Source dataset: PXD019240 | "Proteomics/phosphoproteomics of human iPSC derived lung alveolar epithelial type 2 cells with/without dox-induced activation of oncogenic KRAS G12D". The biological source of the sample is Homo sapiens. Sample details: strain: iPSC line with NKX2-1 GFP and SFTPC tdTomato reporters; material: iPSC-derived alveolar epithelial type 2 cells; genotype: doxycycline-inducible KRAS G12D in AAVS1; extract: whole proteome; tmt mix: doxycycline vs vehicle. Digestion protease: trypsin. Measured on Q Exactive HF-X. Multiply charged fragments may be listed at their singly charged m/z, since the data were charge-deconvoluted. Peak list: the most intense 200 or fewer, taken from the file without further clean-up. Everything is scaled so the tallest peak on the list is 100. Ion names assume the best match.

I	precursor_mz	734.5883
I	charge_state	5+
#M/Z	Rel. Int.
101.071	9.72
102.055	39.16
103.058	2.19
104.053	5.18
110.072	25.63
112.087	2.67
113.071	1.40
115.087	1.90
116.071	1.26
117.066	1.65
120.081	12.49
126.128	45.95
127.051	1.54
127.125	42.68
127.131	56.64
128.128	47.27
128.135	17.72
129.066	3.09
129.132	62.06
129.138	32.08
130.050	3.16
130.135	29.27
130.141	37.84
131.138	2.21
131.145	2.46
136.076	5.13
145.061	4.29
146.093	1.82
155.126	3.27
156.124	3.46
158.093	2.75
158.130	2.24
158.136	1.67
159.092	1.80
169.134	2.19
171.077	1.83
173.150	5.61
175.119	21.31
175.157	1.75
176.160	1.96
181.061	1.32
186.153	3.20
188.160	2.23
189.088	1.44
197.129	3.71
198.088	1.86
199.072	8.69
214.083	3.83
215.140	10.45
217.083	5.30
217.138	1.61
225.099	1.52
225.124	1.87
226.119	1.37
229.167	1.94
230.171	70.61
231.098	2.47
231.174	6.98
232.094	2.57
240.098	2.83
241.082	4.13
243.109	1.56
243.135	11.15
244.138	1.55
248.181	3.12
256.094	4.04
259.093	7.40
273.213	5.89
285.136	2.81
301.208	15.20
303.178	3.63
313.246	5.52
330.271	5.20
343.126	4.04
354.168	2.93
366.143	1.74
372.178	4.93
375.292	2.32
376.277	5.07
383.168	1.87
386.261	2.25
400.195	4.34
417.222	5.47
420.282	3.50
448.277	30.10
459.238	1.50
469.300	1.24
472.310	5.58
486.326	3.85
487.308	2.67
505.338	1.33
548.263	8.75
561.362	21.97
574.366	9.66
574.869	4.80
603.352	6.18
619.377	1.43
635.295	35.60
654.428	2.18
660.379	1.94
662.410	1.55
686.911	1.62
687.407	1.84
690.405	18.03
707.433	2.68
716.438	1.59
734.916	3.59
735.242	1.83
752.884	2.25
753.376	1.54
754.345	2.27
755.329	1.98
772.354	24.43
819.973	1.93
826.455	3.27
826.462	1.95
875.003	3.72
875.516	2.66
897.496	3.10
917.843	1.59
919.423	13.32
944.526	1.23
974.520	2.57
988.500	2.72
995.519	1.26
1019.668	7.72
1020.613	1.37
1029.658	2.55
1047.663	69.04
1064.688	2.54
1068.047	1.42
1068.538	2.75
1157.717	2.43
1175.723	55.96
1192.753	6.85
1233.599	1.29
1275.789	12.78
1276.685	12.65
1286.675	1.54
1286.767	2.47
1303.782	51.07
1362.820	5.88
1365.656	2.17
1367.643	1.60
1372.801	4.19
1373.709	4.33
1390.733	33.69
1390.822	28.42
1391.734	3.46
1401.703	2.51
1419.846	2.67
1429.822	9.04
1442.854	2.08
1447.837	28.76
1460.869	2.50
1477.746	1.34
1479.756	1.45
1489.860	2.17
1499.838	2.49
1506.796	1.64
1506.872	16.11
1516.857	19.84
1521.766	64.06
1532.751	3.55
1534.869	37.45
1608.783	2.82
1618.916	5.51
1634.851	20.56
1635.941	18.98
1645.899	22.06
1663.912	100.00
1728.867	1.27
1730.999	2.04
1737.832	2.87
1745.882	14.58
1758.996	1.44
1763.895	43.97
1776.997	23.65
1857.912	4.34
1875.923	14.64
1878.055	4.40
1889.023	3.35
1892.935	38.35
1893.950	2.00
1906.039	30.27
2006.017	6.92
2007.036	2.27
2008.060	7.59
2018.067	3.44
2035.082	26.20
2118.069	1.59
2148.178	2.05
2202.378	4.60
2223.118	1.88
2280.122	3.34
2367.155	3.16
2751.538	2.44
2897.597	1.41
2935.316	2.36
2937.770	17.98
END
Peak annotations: [(101.071, "imm. Q"), (102.055, "imm. E"), (103.058, "imm. E M+1"), (104.053, "imm. M"), (110.072, "imm. H"), (112.087, "imm. R-NH3"), (117.066, "internal-SG-CO"), (120.081, "imm. F"), (126.128, "tag reporter"), (127.051, "internal-SG-H2O"), (127.125, "tag reporter"), (127.131, "tag reporter"), (128.128, "tag reporter"), (128.135, "tag reporter"), (129.132, "tag reporter"), (129.138, "tag reporter"), (130.135, "tag reporter"), (130.141, "tag reporter"), (131.138, "tag reporter"), (131.145, "tag reporter"), (145.061, "internal-SG"), (158.093, "y1-NH3"), (175.119, "y1"), (189.088, "internal-SE-CO"), (199.072, "internal-SE-H2O"), (214.083, "internal-SGS-H2O"), (215.140, "internal-LE-CO"), (217.083, "internal-SE"), (225.099, "internal-HS"), (225.124, "internal-LE-H2O"), (230.171, "whole tag"), (231.098, "internal-EE-CO"), (231.174, "whole tag M+1"), (232.094, "internal-SGS"), (241.082, "internal-EE-H2O"), (243.109, "internal-NQ"), (243.135, "internal-LE"), (244.138, "internal-LE M+1"), (259.093, "internal-EE"), (273.213, "a1"), (285.136, "internal-FH"), (301.208, "b1"), (303.178, "y2"), (354.168, "internal-ELE-H2O"), (372.178, "internal-ELE"), (400.195, "y3-NH3"), (417.222, "y3"), (420.282, "a2"), (448.277, "b2"), (469.300, "internal-EK(+229.16)-H2O"), (472.310, "internal-NK(+229.16)"), (486.326, "internal-K(+229.16)Q"), (487.308, "internal-EK(+229.16)"), (505.338, "internal-K(+229.16)F"), (548.263, "y4"), (561.362, "b3"), (603.352, "internal-MNK(+229.16)"), (619.377, "internal-NK(+229.16)F"), (635.295, "y5"), (662.410, "a4"), (686.911, "b8-H2O++"), (687.407, "b8-H2O++ M+1"), (690.405, "b4"), (716.438, "internal-LMNK(+229.16)"), (754.345, "y6-H2O"), (755.329, "y6-NH3"), (772.354, "y6"), (919.423, "y7"), (944.526, "b13-H2O++"), (1019.668, "a5"), (1029.658, "b5-H2O"), (1047.663, "b5"), (1157.717, "b6-H2O"), (1175.723, "b6"), (1275.789, "a7"), (1276.685, "y8"), (1286.767, "b7-NH3"), (1303.782, "b7"), (1362.820, "a8"), (1372.801, "b8-H2O"), (1373.709, "y9-NH3"), (1390.733, "y9"), (1390.822, "b8"), (1391.734, "y9 M+1"), (1419.846, "a9"), (1429.822, "b9-H2O"), (1447.837, "b9"), (1506.872, "a10"), (1516.857, "b10-H2O"), (1521.766, "y10"), (1534.869, "b10"), (1634.851, "y11"), (1645.899, "b11-H2O"), (1663.912, "b11"), (1745.882, "y12-H2O"), (1758.996, "b12-H2O"), (1763.895, "y12"), (1776.997, "b12"), (1875.923, "y13-NH3"), (1878.055, "a13"), (1889.023, "b13-NH3"), (1892.935, "y13"), (1893.950, "y13 M+1"), (1906.039, "b13"), (2006.017, "y14"), (2007.036, "y14 M+1"), (2018.067, "b14-NH3"), (2035.082, "b14"), (2148.178, "b15"), (2897.597, "b19")]
Best match: (+229.16)-AFLEK(+229.16)QQSGSELEELMNK(+229.16)FHSMNQR (prob. 0.99)
Mods: a TMT 6/10/11-plex tag on the N-terminus, a TMT 6/10/11-plex tag on K5 and a TMT 6/10/11-plex tag on K18
Precursor error: -0.2 ppm
Explained intensity: 86%
Bond coverage: 24 of 24
Protein match: Epidermal growth factor receptor kinase substrate 8-like protein 2 (EPS8L2, Q9H6S3)
Position in protein: 686-710
Organism: Homo sapiens
Observed mass: 3667.905 Da